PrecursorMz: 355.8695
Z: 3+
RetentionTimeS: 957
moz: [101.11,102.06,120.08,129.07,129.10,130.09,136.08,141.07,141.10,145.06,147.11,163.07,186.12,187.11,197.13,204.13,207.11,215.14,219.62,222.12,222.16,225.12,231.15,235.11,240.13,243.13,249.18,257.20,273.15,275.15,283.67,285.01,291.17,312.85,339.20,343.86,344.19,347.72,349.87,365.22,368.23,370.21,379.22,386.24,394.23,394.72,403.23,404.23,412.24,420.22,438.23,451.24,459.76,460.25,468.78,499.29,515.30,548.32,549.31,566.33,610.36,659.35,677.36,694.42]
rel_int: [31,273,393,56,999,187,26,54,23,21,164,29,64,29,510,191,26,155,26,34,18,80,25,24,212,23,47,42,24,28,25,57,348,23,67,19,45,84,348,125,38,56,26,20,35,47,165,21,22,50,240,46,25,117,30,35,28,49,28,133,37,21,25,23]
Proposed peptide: ELEKKFSGK - 99%
Modifications: none
Molecular formula: C48H80N12O15
Calculated monoisotopic mass: 1064.5866 Da
Matched intensity: 74%
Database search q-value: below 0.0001
Organism: Homo sapiens
Precursor neutral mass: 1064.587 Da
Order not shown by the fragments: none
Interpreted peaks: 129.10: y1-H2O; 120.08: Imm-F; 291.17: y3; 349.87: prec-H2O(3+); 102.06: a1; 438.23: y4; 204.13: y2; 130.09: y1-NH3; 403.23: y7-H2O(2+); 147.11: y1; 215.14: a2; 566.33: y5; 460.25: b8(2+); 347.72: y6(2+); 225.12: b2-H2O; 339.20: y6-NH3(2+); 186.12: y2-H2O; 420.22: y4-H2O; 548.32: y5-H2O; 451.24: b8-H2O(2+); 257.20: internal KK; 610.36: b5-H2O; 101.11: Imm-K; 468.78: y8(2+); 187.11: y2-NH3; 275.15: y5-NH3(2+); 379.22: b6-H2O(2+); 219.62: y4(2+); 207.11: internal FS-CO; 283.67: y5(2+); 235.11: internal FS; 273.15: y3-H2O; 694.42: y6; 312.85: y8(3+); 243.13: b2; 412.24: y7(2+); 145.06: internal SG

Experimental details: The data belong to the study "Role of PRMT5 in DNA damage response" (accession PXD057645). The sample analysed here came from Homo sapiens. Conditions of this sample: treatment: untreated. Peptides were produced with trypsin as the protease. The instrument was Orbitrap Exploris 240, and the fragmentation method was HCD.